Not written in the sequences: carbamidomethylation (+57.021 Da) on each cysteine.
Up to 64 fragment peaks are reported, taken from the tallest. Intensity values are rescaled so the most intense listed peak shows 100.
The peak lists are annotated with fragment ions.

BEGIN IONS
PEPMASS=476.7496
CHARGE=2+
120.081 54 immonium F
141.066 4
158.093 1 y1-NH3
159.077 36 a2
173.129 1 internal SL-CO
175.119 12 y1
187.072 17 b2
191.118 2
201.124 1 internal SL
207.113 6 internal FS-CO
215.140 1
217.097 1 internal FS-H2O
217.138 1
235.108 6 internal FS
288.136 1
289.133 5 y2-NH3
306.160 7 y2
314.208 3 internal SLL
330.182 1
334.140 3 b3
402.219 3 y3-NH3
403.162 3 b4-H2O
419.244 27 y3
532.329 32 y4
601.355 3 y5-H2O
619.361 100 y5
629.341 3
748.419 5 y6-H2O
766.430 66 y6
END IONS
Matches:
#1 DAFSLLMR (confidence 99%)
Molecular formula: C42H69N11O12S
Error: -0.1 ppm
Bonds covered: 6 of 7
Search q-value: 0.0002

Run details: Species listed for the study: Spodoptera frugiperda and Trichoplusia ni. Sample details: strain: High Five; material: cells; extract: tryptic peptides, high pH reversed-phase prefractionated; method: MaxQuant Andromeda peak list, HCD FTMS. Digested with trypsin. Multiply charged fragments may be listed at their singly charged m/z, since the data were charge-deconvoluted.